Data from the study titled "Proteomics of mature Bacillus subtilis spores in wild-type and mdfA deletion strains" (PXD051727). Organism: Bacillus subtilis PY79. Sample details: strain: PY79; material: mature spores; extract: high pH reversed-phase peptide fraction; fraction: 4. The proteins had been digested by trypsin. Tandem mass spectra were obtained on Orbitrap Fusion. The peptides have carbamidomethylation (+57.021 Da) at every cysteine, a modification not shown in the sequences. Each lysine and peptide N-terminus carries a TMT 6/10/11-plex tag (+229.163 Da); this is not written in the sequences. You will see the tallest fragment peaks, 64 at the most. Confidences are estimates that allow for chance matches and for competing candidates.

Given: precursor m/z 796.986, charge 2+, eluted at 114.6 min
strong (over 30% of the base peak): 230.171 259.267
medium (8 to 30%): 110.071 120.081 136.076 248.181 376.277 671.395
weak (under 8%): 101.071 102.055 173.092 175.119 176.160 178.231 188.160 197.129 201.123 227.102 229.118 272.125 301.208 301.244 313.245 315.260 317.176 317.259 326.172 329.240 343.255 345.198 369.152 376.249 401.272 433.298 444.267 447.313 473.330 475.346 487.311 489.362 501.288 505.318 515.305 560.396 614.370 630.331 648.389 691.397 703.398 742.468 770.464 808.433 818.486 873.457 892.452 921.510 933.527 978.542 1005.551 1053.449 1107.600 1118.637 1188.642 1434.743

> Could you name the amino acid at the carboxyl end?
K, that is, lysine.

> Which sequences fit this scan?
IGDDVYLIVK
Estimated confidence: 0.99

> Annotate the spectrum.
230.171	tag ion
376.277	y1
136.076	imm. Y
343.255	b1
630.331	b4
475.346	y2
515.305	b3
315.260	a1
1005.551	b7
487.311	a3
1118.637	b8

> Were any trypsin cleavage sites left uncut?
Missed cleavages: none.